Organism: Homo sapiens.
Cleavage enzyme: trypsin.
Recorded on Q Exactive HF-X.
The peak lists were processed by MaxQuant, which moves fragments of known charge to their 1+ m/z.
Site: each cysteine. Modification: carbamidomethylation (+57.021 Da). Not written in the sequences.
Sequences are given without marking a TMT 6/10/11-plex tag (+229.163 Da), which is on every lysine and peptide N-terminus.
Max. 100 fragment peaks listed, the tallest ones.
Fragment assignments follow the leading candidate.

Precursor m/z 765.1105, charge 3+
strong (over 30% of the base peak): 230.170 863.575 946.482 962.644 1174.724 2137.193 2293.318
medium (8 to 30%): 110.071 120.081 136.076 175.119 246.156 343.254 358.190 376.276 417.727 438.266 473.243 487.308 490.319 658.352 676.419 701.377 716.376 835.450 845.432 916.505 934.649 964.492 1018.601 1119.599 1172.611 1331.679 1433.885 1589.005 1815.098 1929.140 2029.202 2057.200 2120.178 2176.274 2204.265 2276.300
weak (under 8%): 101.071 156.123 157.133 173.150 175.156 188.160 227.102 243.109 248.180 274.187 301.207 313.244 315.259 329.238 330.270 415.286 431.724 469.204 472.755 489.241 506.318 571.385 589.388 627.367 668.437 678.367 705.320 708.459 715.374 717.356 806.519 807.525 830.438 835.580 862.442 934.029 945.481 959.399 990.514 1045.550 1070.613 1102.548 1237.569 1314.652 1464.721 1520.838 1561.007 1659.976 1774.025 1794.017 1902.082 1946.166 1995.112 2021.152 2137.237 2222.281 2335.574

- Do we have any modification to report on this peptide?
  Modifications to report: none.

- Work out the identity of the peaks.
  [(705.32, "y6"), (1119.60, "y8 +GK"), (1331.68, "y10 +PD"), (343.25, "b1 +L"), (506.32, "b2 +Y"), (863.58, "b3 +K"), (962.64, "b4 +V"), (1174.72, "b6 +PD"), (1589.01, "b8 +GK"), (1815.10, "b10 +PE"), (1929.14, "b11 +N"), (2057.20, "b12 +Q"), (2204.27, "b13 +F"), (1045.55, "y7-NH3"), (1314.65, "y10-NH3"), (315.26, "a1"), (835.58, "a3"), (934.65, "a4"), (1561.01, "a8"), (2029.20, "a12"), (2176.27, "a13"), (2293.32, "precursor"), (469.20, "int PENQ"), (627.37, "int PDGK"), (101.07, "Q immonium"), (120.08, "F immonium"), (136.08, "Y immonium"), (230.17, "whole tag")]

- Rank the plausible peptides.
  LYKVPDGKPENQFA (confidence 99%)

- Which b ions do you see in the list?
  b1, b2, b3, b4, b6, b8, b10, b11, b12 and b13.

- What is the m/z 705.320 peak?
  That peak, m/z 705.320, is y6: the last 6 residues (PENQFA), charge 1+.